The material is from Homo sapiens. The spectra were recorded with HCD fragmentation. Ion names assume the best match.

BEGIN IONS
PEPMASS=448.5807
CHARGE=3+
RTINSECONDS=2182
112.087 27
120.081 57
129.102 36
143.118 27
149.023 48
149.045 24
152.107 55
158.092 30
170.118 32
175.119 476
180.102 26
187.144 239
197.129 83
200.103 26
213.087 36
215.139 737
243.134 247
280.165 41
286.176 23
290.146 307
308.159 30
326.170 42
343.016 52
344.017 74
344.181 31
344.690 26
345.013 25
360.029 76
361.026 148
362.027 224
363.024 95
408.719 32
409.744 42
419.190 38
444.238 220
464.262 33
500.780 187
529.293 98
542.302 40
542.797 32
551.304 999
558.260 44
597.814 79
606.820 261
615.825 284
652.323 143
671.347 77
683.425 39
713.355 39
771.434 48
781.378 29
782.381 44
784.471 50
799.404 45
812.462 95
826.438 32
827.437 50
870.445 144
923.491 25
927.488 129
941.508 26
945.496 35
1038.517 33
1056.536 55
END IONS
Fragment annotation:
y9++ 551.304
a2+ 215.139
y1+ 175.119
y2+ 290.146
y10++ 615.825
y10-H2O++ 606.820
b2+ 243.134
y7++ 444.238
y8++ 500.780
y7-NH3+ 870.445
y5-NH3+ 671.347
y6-NH3+ 799.404
y4-NH3+ 558.260
b3-H2O+ 326.170
y9-H2O++ 542.302
y3+ 419.190
y6++ 408.719
y9-NH3++ 542.797
b3+ 344.181
y1-NH3+ 158.092
imm R-NH3 112.087
y5++ 344.690
int AQ 200.103
int TLA 286.176
Best candidate: LETLAQLREDR
Probability correct: 99%
Alternatives: none in contention
Modified residues: none
Calculated monoisotopic mass: 1342.7205 Da
Matched intensity: 63%
Bond coverage: 9 of 10
Measured neutral mass: 1342.720 Da
Residues whose order the peaks leave open: L7-R8